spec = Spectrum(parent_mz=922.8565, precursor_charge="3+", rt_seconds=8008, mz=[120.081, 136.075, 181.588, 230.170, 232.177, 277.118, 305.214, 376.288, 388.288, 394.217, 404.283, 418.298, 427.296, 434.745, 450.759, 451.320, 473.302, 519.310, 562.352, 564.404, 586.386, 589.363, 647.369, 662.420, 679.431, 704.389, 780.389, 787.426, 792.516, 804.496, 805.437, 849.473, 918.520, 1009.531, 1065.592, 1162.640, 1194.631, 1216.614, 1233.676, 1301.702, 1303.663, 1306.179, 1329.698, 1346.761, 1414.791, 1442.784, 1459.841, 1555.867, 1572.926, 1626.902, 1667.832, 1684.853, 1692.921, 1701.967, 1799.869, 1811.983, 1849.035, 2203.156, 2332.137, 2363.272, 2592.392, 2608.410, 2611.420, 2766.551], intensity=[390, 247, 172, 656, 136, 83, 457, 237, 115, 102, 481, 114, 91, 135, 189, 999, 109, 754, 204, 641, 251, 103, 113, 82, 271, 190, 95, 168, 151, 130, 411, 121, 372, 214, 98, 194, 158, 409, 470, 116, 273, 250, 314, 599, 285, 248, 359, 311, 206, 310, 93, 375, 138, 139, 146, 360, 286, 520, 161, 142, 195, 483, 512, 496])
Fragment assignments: 120.081 imm F | 136.075 imm Y | 305.214 whole tag | 376.288 a_1 | 404.283 b_1 | 451.320 y_1 | 519.310 b_2 | 564.404 y_2 | 647.369 b_3 | 679.431 y_3 | 704.389 b_4 | 787.426 b_5-H2O | 792.516 y_4 | 805.437 b_5 | 918.520 b_6 | 1065.592 b_7 | 1216.614 b_8 | 1301.702 a_9 | 1329.698 b_9 | 1414.791 a_10 | 1442.784 b_10 | 1555.867 b_11 | 1626.902 b_12 | 1701.967 y_12 | 1811.983 b_14 | 1849.035 y_13 | 2203.156 b_17 | 2363.272 y_18 | 2766.551 precursor
Plausible peptides:
1) (tmtpro)-VDQGTLFELILAANYLDIK(tmtpro) and a sodium ion in place of a proton (+21.982 Da), position not fixed by the fragments - probable, 90%
Protein's organism: Mus musculus

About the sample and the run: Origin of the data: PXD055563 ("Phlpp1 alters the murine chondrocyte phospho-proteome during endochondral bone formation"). Species: Mus musculus. The sample: material: chondrocytes; extract: total protein (unenriched); fraction: 06. Enzyme: trypsin. Instrument = Orbitrap Fusion Lumos.